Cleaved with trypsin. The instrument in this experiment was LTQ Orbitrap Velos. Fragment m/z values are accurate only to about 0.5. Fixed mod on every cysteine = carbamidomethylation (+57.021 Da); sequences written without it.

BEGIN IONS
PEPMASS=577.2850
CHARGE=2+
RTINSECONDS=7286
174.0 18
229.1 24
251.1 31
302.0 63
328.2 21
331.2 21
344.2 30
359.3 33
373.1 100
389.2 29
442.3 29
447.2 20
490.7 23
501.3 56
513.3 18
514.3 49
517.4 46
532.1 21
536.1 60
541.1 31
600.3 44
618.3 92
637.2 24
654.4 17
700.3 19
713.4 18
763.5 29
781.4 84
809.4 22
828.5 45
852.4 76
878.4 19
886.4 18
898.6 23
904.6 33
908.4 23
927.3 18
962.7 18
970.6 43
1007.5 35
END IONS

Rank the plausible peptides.
[+42.0106]-MQAYTQLEK, almost certain

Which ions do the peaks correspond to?
y3 389.2 | y4 517.4 | y5 618.3 | y6 781.4 | y7 852.4 | y8²⁺ 490.7 | b1 174.0 | b2 302.0 | b3 373.1 | b4 536.1 | b5 637.2 | b7 878.4 | b8 1007.5

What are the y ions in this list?
y3, y4, y5, y6, y7 and y8.

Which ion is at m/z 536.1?
You are looking at b4 at m/z 536.1, which corresponds to the first 4 residues (MQAY), charge 1+.